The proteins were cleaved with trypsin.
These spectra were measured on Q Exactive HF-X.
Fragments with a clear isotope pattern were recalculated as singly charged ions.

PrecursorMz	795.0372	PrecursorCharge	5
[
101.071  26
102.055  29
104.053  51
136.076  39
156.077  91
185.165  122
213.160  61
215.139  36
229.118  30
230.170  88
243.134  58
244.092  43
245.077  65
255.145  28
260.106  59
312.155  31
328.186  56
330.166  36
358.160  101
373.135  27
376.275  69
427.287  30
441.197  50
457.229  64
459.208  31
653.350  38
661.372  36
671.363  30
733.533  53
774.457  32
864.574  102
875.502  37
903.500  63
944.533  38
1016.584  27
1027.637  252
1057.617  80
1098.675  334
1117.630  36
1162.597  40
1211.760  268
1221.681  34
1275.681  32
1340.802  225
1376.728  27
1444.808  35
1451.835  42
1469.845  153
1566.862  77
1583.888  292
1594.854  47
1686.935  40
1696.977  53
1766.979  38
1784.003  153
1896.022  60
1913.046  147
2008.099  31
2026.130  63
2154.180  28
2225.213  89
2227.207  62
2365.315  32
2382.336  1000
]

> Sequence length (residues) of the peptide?
Number of residues: 28.

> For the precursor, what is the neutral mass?
3970.150 Da [(m/z − 1.00728) × 5].

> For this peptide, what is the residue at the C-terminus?
Lysine [K].

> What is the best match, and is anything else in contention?
VLDELTLSK(+229.16)TDLEMQIESLNEELAYMK(+229.16)K(+229.16)
Reliability: 99%

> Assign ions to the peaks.
immonium Q 101.071 | immonium E 102.055 | immonium M 104.053 | immonium Y 136.076 | a2+ 185.165 | b2+ 213.160 | internal LT 215.139 | internal LD 229.118 | tag ion 230.170 | internal EL 243.134 | internal NE 244.092 | internal DE 245.077 | internal MQ 260.106 | internal TDL-H2O 312.155 | b3+ 328.186 | internal TDL 330.166 | internal LDE 358.160 | internal NEE 373.135 | y1+ 376.275 | b4+ 457.229 | internal DELT 459.208 | b6-H2O+ 653.350 | internal SK(+229.16)TD 661.372 | b6+ 671.363 | y2+ 733.533 | y3+ 864.574 | y4+ 1027.637 | y5+ 1098.675 | y6+ 1211.760 | y7+ 1340.802 | b11+ 1444.808 | y8-H2O+ 1451.835 | y8+ 1469.845 | y9-NH3+ 1566.862 | y9+ 1583.888 | b13+ 1686.935 | y10+ 1696.977 | y11-NH3+ 1766.979 | y11+ 1784.003 | y12-NH3+ 1896.022 | y12+ 1913.046 | y13+ 2026.130 | y14+ 2154.180

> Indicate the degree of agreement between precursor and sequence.
With a calculated m/z of 795.0373, the error comes to -0.2 ppm.

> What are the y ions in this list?
y1, y2, y3, y4, y5, y6, y7, y8, y9, y10, y11, y12, y13 and y14.

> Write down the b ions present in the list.
b2, b3, b4, b6, b11 and b13.

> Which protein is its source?
Keratin, type I cytoskeletal 13 (KRT13, P13646), residues 214 to 241.